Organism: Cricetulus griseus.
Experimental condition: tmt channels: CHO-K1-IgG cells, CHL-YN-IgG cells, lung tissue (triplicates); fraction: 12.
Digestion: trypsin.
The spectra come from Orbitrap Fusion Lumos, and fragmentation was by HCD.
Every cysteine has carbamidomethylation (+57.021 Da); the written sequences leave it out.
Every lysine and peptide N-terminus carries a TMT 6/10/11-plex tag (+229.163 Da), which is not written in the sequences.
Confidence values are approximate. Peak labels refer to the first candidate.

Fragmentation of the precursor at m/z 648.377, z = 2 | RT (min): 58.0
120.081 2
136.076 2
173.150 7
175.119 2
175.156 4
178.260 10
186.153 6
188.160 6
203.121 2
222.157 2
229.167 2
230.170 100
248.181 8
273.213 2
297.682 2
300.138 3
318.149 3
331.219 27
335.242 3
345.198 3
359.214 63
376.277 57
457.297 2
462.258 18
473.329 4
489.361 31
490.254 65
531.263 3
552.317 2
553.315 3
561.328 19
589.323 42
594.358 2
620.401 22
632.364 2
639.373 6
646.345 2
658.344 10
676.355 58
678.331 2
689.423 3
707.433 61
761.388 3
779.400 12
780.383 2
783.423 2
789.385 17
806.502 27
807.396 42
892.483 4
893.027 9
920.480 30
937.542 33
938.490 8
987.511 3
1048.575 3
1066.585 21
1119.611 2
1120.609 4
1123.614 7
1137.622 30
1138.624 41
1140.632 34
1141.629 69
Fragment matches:
230.170,intact tag
490.254,b2
359.214,b1
707.433,y4
676.355,b4
376.277,y1
589.323,b3
807.396,b5
937.542,y6
489.361,y2
920.480,b6
331.219,a1
806.502,y5
620.401,y3
561.328,a3
462.258,a2
789.385,b5-H2O
779.400,a5
658.344,b4-H2O
639.373,precursor-H2O++
892.483,a6
689.423,y4-H2O
318.149,internal-MVS
300.138,internal-MVS-H2O
Likeliest peptide: EMVSMLK
Probability correct: 0.99
Also possible: none found
Formula: C51[13C]8H104N10[15N]2O15S2
Theoretical neutral mass: 1294.7395 Da
Explained intensity: 70%
Bonds covered: 6 of 6
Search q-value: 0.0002